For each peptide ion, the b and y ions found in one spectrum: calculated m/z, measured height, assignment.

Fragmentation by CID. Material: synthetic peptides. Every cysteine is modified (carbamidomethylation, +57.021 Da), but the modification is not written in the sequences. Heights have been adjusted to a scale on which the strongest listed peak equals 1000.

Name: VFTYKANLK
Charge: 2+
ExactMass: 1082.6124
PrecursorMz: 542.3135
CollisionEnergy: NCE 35
mz: [247.144, 260.197, 287.190, 320.179, 348.192, 368.721, 374.240, 412.719, 419.245, 445.277, 469.261, 492.779, 511.255, 573.372, 639.350, 710.387, 736.435, 824.430, 837.483, 937.514, 984.551]
intensity: [211, 20, 5, 3, 117, 12, 34, 5, 737, 204, 9, 599, 30, 203, 16, 39, 338, 38, 1000, 119, 36]
assignment: ["b2", "y2", "y5++", "b5++", "b3", "y6++", "y3", "b7++", "y7++", "y4", "b8++", "y8++", "b4", "y5", "b5", "b6", "y6", "b7", "y7", "b8", "y8"]

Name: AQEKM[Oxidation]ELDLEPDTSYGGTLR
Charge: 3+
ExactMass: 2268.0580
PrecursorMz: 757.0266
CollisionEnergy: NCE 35
mz: [229.124, 288.203, 329.146, 333.682, 367.163, 389.251, 423.705, 427.722, 446.272, 457.241, 481.218, 485.235, 503.294, 533.762, 537.760, 602.282, 604.276, 650.808, 654.825, 666.357, 708.322, 712.339, 733.319, 768.881, 802.361, 846.403, 854.437, 883.893, 906.920, 912.404, 940.915, 961.430, 969.464, 991.438, 1035.488, 1047.980, 1066.516, 1074.514, 1099.518, 1195.559, 1203.556, 1300.609, 1308.643, 1415.636, 1423.670, 1665.797]
intensity: [12, 57, 29, 5, 11, 34, 28, 3, 75, 11, 67, 13, 234, 894, 227, 1000, 34, 119, 88, 274, 116, 206, 351, 16, 92, 108, 103, 126, 6, 171, 47, 87, 126, 34, 62, 150, 846, 51, 22, 62, 588, 7, 15, 10, 4, 2]
assignment: ["b4++", "y2", "b3", "y6++", "b6++", "y3", "b7++", "y8++", "y4", "b4", "b8++", "y9++", "y5", "y10++", "b9++", "b10++", "b5", "b11++", "y12++", "y6", "b12++", "y13++", "b6", "y14++", "b14++", "b7", "y8", "b15++", "y16++", "b16++", "b17++", "b8", "y9", "b18++", "y18++", "b19++", "y10", "b9", "y19++", "y11", "b10", "b11", "y12", "b12", "y13", "y15"]

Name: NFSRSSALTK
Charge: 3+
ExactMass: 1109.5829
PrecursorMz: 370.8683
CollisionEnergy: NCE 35
mz: [124.584, 147.113, 181.126, 216.644, 248.160, 253.130, 260.160, 262.119, 296.646, 303.676, 340.162, 349.151, 361.245, 375.680, 381.727, 425.243, 432.222, 432.282, 482.746, 498.777, 505.252, 519.314, 592.284, 606.346, 679.316, 750.353, 849.479, 863.437]
intensity: [1, 3, 26, 46, 49, 11, 3, 204, 5, 8, 37, 29, 172, 1, 38, 1000, 90, 90, 9, 292, 10, 19, 1, 9, 1, 1, 1, 1]
assignment: ["y2++", "y1", "y3++", "y4++", "y2", "b4++", "y5++", "b2", "b5++", "y6++", "b6++", "b3", "y3", "b7++", "y7++", "y8++", "b8++", "y4", "b9++", "y9++", "b4", "y5", "b5", "y6", "b6", "b7", "y8", "b8"]

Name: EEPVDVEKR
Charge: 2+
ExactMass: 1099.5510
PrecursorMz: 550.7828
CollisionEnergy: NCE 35
mz: [175.119, 259.092, 266.166, 303.214, 323.680, 356.145, 373.214, 421.740, 432.257, 455.214, 463.727, 486.261, 531.325, 570.241, 646.352, 669.309, 745.420, 798.352, 842.473, 926.447, 971.516]
intensity: [24, 33, 2, 164, 7, 4, 5, 1000, 50, 12, 1, 53, 84, 10, 102, 17, 20, 70, 192, 8, 4]
assignment: ["y1", "b2", "y4++", "y2", "y5++", "b3", "y6++", "y7++", "y3", "b4", "b8++", "y8++", "y4", "b5", "y5", "b6", "y6", "b7", "y7", "b8", "y8"]

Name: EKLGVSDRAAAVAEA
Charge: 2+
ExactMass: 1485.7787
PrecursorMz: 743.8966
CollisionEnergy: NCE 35
mz: [219.098, 258.145, 290.135, 365.193, 371.229, 379.711, 389.203, 428.250, 437.225, 443.243, 460.240, 478.762, 514.280, 527.319, 530.275, 531.277, 549.799, 599.333, 602.314, 614.351, 615.328, 634.852, 679.375, 699.373, 729.378, 758.416, 873.442, 885.479, 956.516, 960.474, 1027.553, 1059.543, 1098.590, 1116.564, 1197.659, 1229.648, 1268.696, 1397.738]
intensity: [7, 41, 33, 3, 65, 4, 23, 20, 6, 12, 23, 9, 23, 72, 10, 25, 79, 471, 26, 37, 25, 396, 97, 1000, 56, 89, 34, 23, 34, 194, 138, 38, 139, 161, 159, 131, 67, 1]
assignment: ["y2", "b2", "y3", "b7++", "b3", "y8++", "y4", "b4", "y9++", "b8++", "y5", "b9++", "b10++", "b5", "y11++", "y6", "b11++", "b12++", "y7", "b6", "y13++", "b13++", "y14++", "b14++", "b7", "y8", "y9", "b8", "b9", "y10", "b10", "y11", "b11", "y12", "b12", "y13", "b13", "b14"]

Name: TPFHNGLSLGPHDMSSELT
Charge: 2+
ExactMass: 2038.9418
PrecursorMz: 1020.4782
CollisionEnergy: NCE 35
mz: [449.224, 483.235, 536.256, 593.774, 597.278, 637.290, 654.299, 667.297, 687.333, 693.832, 752.854, 767.383, 779.364, 782.324, 796.370, 839.886, 847.894, 854.416, 904.407, 919.383, 921.428, 960.949, 967.500, 969.954, 1024.521, 1073.457, 1121.574, 1186.541, 1258.633, 1273.573, 1373.660, 1386.657, 1443.678, 1504.700, 1557.721, 1591.732, 1678.764, 1694.780, 1807.807, 1841.849]
intensity: [4, 9, 17, 6, 35, 26, 5, 24, 28, 15, 68, 107, 5, 21, 44, 52, 150, 55, 452, 26, 128, 1000, 192, 28, 20, 247, 4, 83, 61, 203, 119, 16, 55, 37, 88, 9, 3, 41, 5, 10]
assignment: ["y4", "b4", "y5", "y11++", "b5", "y12++", "b6", "y6", "b13++", "y13++", "b14++", "b7", "y15++", "y7", "b15++", "b16++", "y16++", "b8", "b17++", "y8", "y17++", "b18++", "b9", "y18++", "b10", "y10", "b11", "y11", "b12", "y12", "b13", "y13", "y14", "b14", "y15", "b15", "b16", "y16", "b17", "y17"]

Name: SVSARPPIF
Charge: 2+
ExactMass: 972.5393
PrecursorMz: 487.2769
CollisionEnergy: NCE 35
mz: [166.086, 187.108, 251.143, 274.140, 279.170, 315.192, 345.177, 348.195, 350.711, 376.223, 394.227, 404.737, 443.761, 473.276, 501.278, 598.331, 629.377, 695.383, 700.414, 787.446, 808.468]
intensity: [55, 220, 3, 24, 2, 2, 4, 12, 1, 5, 78, 117, 8, 247, 257, 5, 43, 1, 58, 1000, 155]
assignment: ["y1", "b2", "b5++", "b3", "y2", "y5++", "b4", "b7++", "y6++", "y3", "y7++", "b8++", "y8++", "y4", "b5", "b6", "y5", "b7", "y6", "y7", "b8"]